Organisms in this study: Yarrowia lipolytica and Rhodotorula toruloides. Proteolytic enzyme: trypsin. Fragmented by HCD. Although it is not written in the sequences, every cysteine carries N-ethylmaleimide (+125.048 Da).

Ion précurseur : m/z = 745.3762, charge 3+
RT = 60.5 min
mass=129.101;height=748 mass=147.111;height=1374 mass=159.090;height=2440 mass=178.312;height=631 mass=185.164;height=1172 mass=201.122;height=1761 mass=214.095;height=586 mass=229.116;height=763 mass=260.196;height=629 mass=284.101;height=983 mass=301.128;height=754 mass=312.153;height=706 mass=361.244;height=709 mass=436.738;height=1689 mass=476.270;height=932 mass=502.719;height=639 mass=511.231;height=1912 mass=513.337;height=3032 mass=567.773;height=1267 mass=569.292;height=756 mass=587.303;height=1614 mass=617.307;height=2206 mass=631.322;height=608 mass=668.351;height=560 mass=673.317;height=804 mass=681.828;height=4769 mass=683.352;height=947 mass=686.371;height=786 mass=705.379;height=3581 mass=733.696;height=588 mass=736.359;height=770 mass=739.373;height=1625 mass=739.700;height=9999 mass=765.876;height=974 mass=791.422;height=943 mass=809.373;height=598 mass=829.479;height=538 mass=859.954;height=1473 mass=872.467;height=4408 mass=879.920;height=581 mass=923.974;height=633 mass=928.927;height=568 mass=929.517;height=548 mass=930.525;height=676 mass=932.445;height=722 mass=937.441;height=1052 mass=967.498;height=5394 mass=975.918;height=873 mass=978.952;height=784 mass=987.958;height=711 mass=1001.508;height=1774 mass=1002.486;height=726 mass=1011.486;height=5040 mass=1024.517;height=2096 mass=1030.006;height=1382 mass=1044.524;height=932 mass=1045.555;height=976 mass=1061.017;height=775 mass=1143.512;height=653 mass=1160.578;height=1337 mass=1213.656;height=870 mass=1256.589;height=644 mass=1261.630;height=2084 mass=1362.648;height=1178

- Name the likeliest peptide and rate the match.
  * WNSQHRPDLVEPALDDTLK, very high, 99%

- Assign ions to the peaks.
  y1-H2O (129.101), y1 (147.111), imm W (159.090), DL-CO internal (201.122), DL internal (229.116), y2 (260.196), b2-NH3 (284.101), b2 (301.128), y3 (361.244), y8++ (436.738), y4 (476.270), b8-NH3++ (502.719), b8++ (511.231), b9++ (567.773), b10++ (617.307), b11-NH3++ (673.317), b11++ (681.828), y18+++ (683.352), y6-H2O (686.371), precursor-H2O+++ (739.373), precursor-NH3+++ (739.700), b13++ (765.876), y14++ (791.422), b6 (809.373), y15++ (859.954), y8 (872.467), b15++ (879.920), y16++ (923.974), b16-NH3++ (928.927), b16++ (937.441), y17++ (967.498), b17-H2O++ (978.952), b17++ (987.958), y9 (1001.508), y18++ (1024.517), y11 (1213.656), b11 (1362.648)